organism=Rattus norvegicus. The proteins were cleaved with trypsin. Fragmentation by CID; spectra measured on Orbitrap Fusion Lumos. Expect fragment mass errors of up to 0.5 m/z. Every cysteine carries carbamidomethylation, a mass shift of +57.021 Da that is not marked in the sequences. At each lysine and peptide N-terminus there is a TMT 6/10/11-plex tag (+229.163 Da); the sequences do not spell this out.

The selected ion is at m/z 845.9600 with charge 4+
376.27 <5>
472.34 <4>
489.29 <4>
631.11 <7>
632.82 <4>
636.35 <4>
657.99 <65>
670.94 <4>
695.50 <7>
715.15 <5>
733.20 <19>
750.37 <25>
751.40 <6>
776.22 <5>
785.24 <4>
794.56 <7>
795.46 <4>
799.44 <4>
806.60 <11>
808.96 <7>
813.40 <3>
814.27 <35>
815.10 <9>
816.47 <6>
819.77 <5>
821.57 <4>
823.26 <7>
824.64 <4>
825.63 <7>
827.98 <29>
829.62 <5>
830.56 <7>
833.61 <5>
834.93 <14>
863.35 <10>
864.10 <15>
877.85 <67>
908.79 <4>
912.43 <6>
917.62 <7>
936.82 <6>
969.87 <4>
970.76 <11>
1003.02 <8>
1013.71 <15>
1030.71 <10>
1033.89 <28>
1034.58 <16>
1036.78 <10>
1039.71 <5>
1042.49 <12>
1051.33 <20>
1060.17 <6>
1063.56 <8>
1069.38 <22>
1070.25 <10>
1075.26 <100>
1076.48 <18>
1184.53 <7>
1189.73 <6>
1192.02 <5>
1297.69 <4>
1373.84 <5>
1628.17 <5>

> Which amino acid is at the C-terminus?
R (arginine).

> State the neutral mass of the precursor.
From (m/z − 1.00728) × 4 we get 3379.811 Da.

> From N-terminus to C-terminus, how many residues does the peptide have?
A total of 23 residues.

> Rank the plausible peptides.
IEYDTFGELKVPTDKYYGAQTVR - 0.99

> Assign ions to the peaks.
b2 = 472.34, y9²⁺ = 657.99, y15³⁺ = 733.20, b4 = 750.37, b4 M+1 = 751.40, y7 = 794.56, y7 M+1 = 795.46, y12²⁺ = 814.27, b10²⁺ = 827.98, b16³⁺ = 863.35, y13²⁺ = 864.10, b11²⁺ or y19³⁺ = 877.85, y21³⁺ = 970.76, b20³⁺ = 1003.02, y22³⁺ = 1013.71, b14²⁺ or y14-H2O²⁺ = 1033.89, b21³⁺ = 1036.78, y14²⁺ = 1042.49, b8 = 1184.53, y20²⁺ = 1373.84

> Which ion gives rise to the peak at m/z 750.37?
You are looking at b4 at m/z 750.37, which corresponds to the first 4 residues (IEYD), charge 1+.

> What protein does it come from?
Fumarate hydratase, mitochondrial (Fh, P14408), residues 49 to 71.

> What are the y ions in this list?
y7, y9, y12, y13, y14, y15, y20, y21 and y22.